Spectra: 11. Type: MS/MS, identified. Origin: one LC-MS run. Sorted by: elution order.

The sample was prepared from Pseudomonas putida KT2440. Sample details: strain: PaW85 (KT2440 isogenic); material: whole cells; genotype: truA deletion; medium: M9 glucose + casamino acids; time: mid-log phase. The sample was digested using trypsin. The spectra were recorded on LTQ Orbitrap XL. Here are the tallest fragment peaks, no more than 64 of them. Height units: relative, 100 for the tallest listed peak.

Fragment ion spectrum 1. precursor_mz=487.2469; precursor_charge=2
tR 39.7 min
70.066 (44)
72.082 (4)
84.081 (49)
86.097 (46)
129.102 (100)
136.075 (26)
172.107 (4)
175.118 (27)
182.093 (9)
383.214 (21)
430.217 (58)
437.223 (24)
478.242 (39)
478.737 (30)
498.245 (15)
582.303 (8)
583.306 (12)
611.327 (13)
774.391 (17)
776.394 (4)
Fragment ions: 175.118 (y1 +R) | 383.214 (y3 +HA) | 498.245 (y4 +D) | 611.327 (y5 +L) | 774.391 (y6 +Y) | 182.093 (b2-H2O) | 172.107 (a2) | 478.242 (prec-H2O++) | 478.737 (prec-NH3++) | 86.097 (L/I immonium) | 136.075 (Y immonium)
Interpretation: QAYLDHAR
Confidence: very strong, 99%
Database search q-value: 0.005
Protein: Multidrug efflux transport system-membrane fusion protein (emrA, Q88H16)

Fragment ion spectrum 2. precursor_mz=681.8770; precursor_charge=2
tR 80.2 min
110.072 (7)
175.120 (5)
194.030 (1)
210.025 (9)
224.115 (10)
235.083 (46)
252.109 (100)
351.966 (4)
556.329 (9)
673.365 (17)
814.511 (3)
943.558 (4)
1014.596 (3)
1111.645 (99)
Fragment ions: 175.120 (y1 +R) | 814.511 (y8) | 943.558 (y9 +E) | 1014.596 (y10 +A) | 1111.645 (y11 +P) | 556.329 (y11++) | 252.109 (b2 +NH) | 235.083 (b2-NH3) | 224.115 (a2) | 673.365 (prec-NH3++) | 110.072 (H immonium)
Interpretation: NHPAETVIVAGVR
Confidence: strong, 90%
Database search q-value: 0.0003
Protein: Quinolinate synthase (nadA, A5VZW1)

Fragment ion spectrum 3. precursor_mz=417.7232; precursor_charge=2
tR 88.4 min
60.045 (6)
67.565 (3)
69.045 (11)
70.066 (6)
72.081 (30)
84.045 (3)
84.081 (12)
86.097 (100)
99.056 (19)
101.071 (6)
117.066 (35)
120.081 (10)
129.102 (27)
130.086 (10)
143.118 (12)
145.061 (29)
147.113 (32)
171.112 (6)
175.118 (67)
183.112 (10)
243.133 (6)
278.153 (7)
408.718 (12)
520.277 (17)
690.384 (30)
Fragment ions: 147.113 (y1 +K) | 278.153 (y2 +M) | 520.277 (y4 +EL) | 690.384 (y6 +GI) | 145.061 (b2 +GS) | 129.102 (y1-H2O) | 130.086 (y1-NH3) | 117.066 (a2) | 408.718 (prec-H2O++) | 143.118 (internal GI-CO) | 171.112 (internal GI) | 243.133 (internal IE) | 60.045 (S immonium) | 84.045 (E-H2O immonium) | 84.081 (K-NH3 immonium) | 86.097 (L/I immonium)
Interpretation: GSGIELMK
Confidence: strong, 95%
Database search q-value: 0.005
Protein: Metallopeptidase (PP_2238, Q88KQ2)

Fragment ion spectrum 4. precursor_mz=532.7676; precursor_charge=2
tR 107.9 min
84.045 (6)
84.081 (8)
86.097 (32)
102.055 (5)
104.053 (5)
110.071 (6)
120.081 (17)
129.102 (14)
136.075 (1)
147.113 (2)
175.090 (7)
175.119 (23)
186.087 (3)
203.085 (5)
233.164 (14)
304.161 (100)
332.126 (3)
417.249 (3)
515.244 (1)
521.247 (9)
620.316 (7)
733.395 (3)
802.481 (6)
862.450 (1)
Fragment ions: 175.119 (y1 +R) | 521.247 (y5) | 620.316 (y6 +V) | 733.395 (y7 +L) | 862.450 (y8 +E) | 203.085 (b2 +MA) | 332.126 (b3 +E) | 175.090 (a2) | 84.045 (E-H2O immonium) | 86.097 (L/I immonium) | 102.055 (E immonium) | 104.053 (M immonium)
Interpretation: MAELVAMSGR
Confidence: strong, 90%
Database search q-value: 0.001
Protein: Transcriptional regulator, AraC family (PP_5245, Q88CD6)

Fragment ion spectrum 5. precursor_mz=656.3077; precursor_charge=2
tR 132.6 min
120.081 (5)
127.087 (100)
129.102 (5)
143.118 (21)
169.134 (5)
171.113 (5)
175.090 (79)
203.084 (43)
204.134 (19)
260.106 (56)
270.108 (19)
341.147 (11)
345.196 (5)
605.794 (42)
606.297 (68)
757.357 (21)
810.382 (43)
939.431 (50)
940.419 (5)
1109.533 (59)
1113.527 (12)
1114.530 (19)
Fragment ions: 204.134 (y2 +GK) | 810.382 (y7) | 939.431 (y8 +E) | 1109.533 (y10 +GL) | 203.084 (b2 +AM) | 260.106 (b3 +G) | 129.102 (y1-H2O) | 175.090 (a2) | 143.118 (internal GL-CO) | 171.113 (internal GL)
Interpretation: AMGLETC(cam)MTLGK
Confidence: strong, 90%
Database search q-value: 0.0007
Protein: Biotin synthase (bioB, Q88QX2)

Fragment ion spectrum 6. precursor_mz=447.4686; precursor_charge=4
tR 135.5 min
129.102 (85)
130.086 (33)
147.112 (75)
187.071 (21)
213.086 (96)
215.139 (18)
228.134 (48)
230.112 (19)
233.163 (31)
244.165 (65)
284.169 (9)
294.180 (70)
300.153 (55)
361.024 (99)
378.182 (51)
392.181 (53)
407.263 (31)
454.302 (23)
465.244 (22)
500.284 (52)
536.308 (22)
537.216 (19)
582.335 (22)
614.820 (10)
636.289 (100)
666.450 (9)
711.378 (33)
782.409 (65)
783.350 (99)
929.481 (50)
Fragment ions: 147.112 (y1 +K) | 294.180 (y2 +F) | 407.263 (y3 +L) | 536.308 (y4 +E) | 537.216 (b4) | 636.289 (b5 +V) | 783.350 (b6 +F) | 392.181 (b6++) | 129.102 (y1-H2O) | 130.086 (y1-NH3)
Interpretation: FHHDVFPDQQELFK
Confidence: very strong, 99%
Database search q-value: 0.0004
Protein: Carbonic anhydrase (cynT, Q88RM9)

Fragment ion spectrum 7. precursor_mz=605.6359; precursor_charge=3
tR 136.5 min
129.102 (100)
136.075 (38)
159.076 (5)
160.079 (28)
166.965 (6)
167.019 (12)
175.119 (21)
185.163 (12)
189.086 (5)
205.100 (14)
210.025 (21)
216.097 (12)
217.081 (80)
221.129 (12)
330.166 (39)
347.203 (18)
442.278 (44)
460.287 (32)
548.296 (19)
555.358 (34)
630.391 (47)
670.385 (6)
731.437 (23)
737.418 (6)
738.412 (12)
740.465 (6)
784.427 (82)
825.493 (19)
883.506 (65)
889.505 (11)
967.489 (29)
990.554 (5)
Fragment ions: 175.119 (y1 +R) | 347.203 (y3 +AT) | 460.287 (y4 +L) | 630.391 (y6 +GI) | 731.437 (y7 +T) | 889.505 (y9 +GT) | 990.554 (y10 +T) | 442.278 (y4-H2O) | 555.358 (y5-H2O) | 205.100 (a2) | 136.075 (Y immonium)
Interpretation: MTAATDAYTGTTGILATR
Confidence: strong, 90%
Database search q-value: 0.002
Protein: Flagellar hook-associated protein 2 (fliD, Q88ES7)

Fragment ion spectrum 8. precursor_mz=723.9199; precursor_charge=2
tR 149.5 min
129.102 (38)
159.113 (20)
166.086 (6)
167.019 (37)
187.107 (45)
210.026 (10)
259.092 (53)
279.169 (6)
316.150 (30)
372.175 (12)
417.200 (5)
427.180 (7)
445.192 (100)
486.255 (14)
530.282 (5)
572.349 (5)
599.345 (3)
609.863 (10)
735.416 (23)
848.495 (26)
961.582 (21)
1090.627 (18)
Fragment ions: 572.349 (y5) | 735.416 (y6 +Y) | 848.495 (y7 +L) | 961.582 (y8 +L) | 1090.627 (y9 +E) | 609.863 (y10++ +K) | 486.255 (b4) | 599.345 (b5 +L)
Interpretation: LDKELLYNVALR
Confidence: very strong, 99%
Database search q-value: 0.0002
Protein: Large ribosomal subunit assembly factor BipA (typA, Q88CY5)

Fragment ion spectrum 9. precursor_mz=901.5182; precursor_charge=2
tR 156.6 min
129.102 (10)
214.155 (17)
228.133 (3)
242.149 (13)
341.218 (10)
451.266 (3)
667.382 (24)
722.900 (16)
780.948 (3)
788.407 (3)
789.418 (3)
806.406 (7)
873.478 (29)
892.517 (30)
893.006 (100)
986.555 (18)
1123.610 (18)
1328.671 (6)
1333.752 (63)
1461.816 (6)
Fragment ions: 873.478 (y9) | 986.555 (y10 +L) | 1123.610 (y11 +H) | 1333.752 (y13 +PL) | 667.382 (y13++) | 1461.816 (y14 +Q) | 780.948 (y15++ +V) | 242.149 (b2 +QI) | 341.218 (b3 +V) | 722.900 (y14-NH3++) | 451.266 (b4-H2O) | 214.155 (a2) | 892.517 (prec-H2O++) | 893.006 (prec-NH3++) | 228.133 (internal VQ)
Interpretation: QIVQPLHLGITEAGGLR
Confidence: strong, 90%
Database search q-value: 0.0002
Protein: 4-hydroxy-3-methylbut-2-en-1-yl diphosphate synthase (flavodoxin) (ispG, Q88PJ7)

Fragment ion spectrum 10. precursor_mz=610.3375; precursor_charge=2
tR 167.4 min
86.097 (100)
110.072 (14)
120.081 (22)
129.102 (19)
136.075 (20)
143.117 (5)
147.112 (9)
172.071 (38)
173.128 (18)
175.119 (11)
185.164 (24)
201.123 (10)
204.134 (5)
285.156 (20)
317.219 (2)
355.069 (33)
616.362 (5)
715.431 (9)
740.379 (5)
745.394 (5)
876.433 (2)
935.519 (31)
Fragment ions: 147.112 (y1 +K) | 204.134 (y2 +G) | 317.219 (y3 +L) | 616.362 (y6 +DLA) | 715.431 (y7 +V) | 935.519 (y9 +GY) | 172.071 (b2 +NG) | 285.156 (b3 +L) | 129.102 (y1-H2O) | 86.097 (L/I immonium) | 136.075 (Y immonium)
Interpretation: NGLGYVDLALGK
Confidence: very strong, 99%
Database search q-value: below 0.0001
Protein: Transcriptional regulator, LysR family (PP_2436, Q88K55)

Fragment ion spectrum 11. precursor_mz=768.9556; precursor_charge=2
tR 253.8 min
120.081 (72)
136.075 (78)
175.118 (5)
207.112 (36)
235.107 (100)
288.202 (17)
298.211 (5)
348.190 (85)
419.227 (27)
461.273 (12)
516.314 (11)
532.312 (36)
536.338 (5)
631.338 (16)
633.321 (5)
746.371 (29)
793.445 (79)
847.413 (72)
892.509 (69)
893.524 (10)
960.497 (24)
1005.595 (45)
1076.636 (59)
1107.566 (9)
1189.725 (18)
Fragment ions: 536.338 (y4) | 793.445 (y7 +GAE) | 892.509 (y8 +V) | 1005.595 (y9 +I) | 1076.636 (y10 +A) | 1189.725 (y11 +L) | 235.107 (b2 +AY) | 348.190 (b3 +L) | 461.273 (b4 +L) | 532.312 (b5 +A) | 207.112 (a2) | 298.211 (internal LLA) | 136.075 (Y immonium)
Interpretation: AYLLAIVGAEYILK
Confidence: very strong, 99%
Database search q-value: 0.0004
Protein: Ubiquinone biosynthesis O-methyltransferase (ubiG, Q88M10)
Likely interfering peptide: NDGNLFGGSIGYFLTDDVELR (3+), giving 175.118 (y1) | 288.202 (y2) | 516.314 (y4) | 631.338 (y5) | 847.413 (y7) | 960.497 (y8) | 1107.566 (y9)